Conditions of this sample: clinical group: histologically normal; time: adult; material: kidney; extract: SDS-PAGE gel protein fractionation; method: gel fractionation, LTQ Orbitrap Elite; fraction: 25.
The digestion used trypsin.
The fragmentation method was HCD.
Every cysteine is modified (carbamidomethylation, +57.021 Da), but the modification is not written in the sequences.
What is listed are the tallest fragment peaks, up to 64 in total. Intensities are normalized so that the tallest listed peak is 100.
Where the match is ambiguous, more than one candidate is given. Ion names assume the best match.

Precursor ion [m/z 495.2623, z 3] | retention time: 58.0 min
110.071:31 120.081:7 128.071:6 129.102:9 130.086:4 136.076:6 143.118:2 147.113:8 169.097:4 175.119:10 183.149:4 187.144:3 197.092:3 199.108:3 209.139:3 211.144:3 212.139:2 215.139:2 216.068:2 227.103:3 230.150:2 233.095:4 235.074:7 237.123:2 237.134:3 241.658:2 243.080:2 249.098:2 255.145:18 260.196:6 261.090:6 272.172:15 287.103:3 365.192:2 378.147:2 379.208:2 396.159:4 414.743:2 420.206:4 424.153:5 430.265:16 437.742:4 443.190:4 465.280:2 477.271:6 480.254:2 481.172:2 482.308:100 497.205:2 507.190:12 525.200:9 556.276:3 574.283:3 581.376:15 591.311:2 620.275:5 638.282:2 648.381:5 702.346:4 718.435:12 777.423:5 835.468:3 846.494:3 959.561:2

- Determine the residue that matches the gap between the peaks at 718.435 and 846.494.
  A gap of 128.059 fits glutamine (Q), residue mass 128.059.

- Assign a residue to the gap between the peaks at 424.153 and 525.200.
  Here the gap is 101.047, a match for threonine (T) with its residue mass of 101.048.

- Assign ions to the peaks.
  y1 175.119
y2 272.172
y4 482.308
y4 2+ 241.658
y5 581.376
y6 718.435
y7 846.494
b2 261.090
b3 424.153
b4 525.200
b5 638.282
y2-NH3 255.145
y4-NH3 465.280
b2-H2O 243.080
b4-H2O 507.190
b5-H2O 620.275
a2 233.095
a3 396.159
a4 497.205
int. PI-CO 183.149
int. TL-CO 187.144
int. HV-CO 209.139
int. PI 211.144
int. TL 215.139
int. HV 237.134
int. QHV 365.192
int. LQH 379.208
int. TLQH 480.254
imm(H) 110.071
imm(Y) 136.076

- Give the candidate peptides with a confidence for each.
  [+42.0106]-MSYTLQHVPIPR, probability 99%